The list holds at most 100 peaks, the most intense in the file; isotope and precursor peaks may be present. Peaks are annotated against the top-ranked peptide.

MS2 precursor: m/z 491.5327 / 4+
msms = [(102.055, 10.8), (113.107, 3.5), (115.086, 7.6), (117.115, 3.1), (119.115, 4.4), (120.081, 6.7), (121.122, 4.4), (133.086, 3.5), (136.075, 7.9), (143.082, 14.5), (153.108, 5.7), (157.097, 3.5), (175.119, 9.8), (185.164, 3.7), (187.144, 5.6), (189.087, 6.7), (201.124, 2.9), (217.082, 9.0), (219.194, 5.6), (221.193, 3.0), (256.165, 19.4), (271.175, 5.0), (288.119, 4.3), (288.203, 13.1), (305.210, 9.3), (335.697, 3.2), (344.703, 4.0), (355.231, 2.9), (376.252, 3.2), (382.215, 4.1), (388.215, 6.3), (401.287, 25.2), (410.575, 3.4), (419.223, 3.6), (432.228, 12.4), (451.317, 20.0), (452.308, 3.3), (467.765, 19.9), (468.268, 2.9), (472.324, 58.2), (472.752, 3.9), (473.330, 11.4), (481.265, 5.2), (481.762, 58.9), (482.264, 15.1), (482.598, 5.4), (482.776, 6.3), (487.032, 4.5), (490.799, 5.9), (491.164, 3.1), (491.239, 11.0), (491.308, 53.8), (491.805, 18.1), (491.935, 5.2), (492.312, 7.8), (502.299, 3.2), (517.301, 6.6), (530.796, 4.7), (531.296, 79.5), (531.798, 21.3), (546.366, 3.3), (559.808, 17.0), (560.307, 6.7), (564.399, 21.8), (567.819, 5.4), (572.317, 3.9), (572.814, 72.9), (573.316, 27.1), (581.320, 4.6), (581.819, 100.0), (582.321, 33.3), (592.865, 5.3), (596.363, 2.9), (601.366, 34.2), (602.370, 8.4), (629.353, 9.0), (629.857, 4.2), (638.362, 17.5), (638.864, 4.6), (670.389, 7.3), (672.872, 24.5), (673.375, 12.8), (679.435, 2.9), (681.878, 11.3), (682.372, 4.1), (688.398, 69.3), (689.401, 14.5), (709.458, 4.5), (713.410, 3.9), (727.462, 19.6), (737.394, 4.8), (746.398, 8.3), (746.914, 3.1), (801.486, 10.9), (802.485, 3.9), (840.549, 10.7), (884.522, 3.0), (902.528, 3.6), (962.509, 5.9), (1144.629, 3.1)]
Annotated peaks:
581.82  b_8^2
531.30  b_7^2
572.81  b_8-H2O^2
688.40  y_6
481.76  b_6^2
472.32  y_4
601.37  y_5
582.32  b_8^2 13C
573.32  b_8-H2O^2 13C
401.29  y_3
672.87  b_10-H2O^2
531.80  b_7^2 13C
638.36  b_9^2
482.26  b_6^2 13C
689.40  y_6 13C
288.20  y_2
673.38  b_10-H2O^2 13C
432.23  b_5^2
473.33  y_4 13C
681.88  b_10^2
801.49  y_7
102.06  imm E
175.12  y_1
305.21  cleaved tag
629.35  b_9-H2O^2
217.08  internal ES
602.37  y_5 13C
746.40  b_11^2
670.39  y_6-H2O
189.09  internal ES-CO
962.51  b_6
271.18  y_2-NH3
737.39  b_11-H2O^2
638.86  b_9^2 13C
487.03  precursor-H2O^4
121.12  reporter
119.12  reporter
288.12  internal SEA
629.86  b_9-H2O^2 13C
344.70  y_6^2
472.75  b_6-H2O^2
802.49  y_7 13C
902.53  y_8
113.11  reporter
376.25  b_1
335.70  y_6-H2O^2
1144.63  b_8-H2O
117.12  reporter
884.52  y_8-H2O
201.12  internal VT
Leading candidate: (itraq8)-ADRESVVTLSEAILR (confidence 0.99)
Mods: an iTRAQ 8-plex tag on the N-terminus
Elemental formula: C77[13C]7H147N24[15N]O28
Precursor error: -1.8 ppm
Bonds covered: 11 of 14
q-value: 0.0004
From protein: Ferredoxin--nitrite reductase, chloroplastic (PTTT1_LOCUS13892, A0A8J9SIH4)
Protein positions: 201-215
Protein's organism: Phaeodactylum tricornutum
Precursor neutral mass: 1962.102 Da

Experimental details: Source species: Phaeodactylum tricornutum. Digestion protease: trypsin. The data come from LTQ Orbitrap Velos.